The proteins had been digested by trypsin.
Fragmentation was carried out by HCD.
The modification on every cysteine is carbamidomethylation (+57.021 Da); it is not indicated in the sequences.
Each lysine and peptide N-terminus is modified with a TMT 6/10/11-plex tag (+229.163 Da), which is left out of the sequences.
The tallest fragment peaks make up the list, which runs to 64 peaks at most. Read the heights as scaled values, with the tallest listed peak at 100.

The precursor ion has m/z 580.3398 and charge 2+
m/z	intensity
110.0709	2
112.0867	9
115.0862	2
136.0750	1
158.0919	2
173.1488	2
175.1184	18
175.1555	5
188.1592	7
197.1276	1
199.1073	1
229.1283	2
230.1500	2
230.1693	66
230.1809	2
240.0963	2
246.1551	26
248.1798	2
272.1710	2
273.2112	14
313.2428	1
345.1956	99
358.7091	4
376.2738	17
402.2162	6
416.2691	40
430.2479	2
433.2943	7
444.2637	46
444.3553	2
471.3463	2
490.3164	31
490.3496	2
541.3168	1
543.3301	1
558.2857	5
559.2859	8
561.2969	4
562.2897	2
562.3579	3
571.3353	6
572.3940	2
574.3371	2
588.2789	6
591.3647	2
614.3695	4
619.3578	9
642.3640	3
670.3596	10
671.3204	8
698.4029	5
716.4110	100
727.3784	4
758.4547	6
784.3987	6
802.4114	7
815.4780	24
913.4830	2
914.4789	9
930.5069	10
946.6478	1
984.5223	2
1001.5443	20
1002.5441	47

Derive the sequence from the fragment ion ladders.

The precursor ion (m/z 580.3398, charge 2+) has a neutral mass of 1158.665 Da.

y ladder as read from the C-terminus, with water plus a proton (19.018) as the base:
y1 376.2738: +357.2560 = K(+229.16)
y2 433.2943: +57.0205 = G
y3 490.3164: +57.0221 = G
y4 619.3578: +129.0414 = E
y5 716.4110: +97.0532 = P
y6 815.4780: +99.0670 = V
How far from the last y ion to MH+? 344.19 = D with the terminal +229.16

We read the b series from the N-terminus, starting from a proton (1.007):
b1 345.1956: +344.1883 = D with the terminal +229.16
b2 444.2637: +99.0681 = V
b3 541.3168: +97.0531 = P
b4 670.3596: +129.0428 = E
b5 727.3784: +57.0188 = G
b6 784.3987: +57.0203 = G
Last b -> MH+ - H2O (whole peptide): 357.26 = K(+229.16)

Match = DVPEGGK, mass (calc.) = 1158.665 Da.

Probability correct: 99%
Fragment annotation: 197.1276 -> VP internal | 230.1693 -> tag ion | 345.1956 -> b1 | 358.7091 -> y5(2+) | 376.2738 -> y1 | 416.2691 -> a2 | 433.2943 -> y2 | 444.2637 -> b2 | 490.3164 -> y3 | 541.3168 -> b3 | 571.3353 -> prec-H2O(2+) | 619.3578 -> y4 | 642.3640 -> a4 | 670.3596 -> b4 | 698.4029 -> y5-H2O | 716.4110 -> y5 | 727.3784 -> b5 | 784.3987 -> b6 | 815.4780 -> y6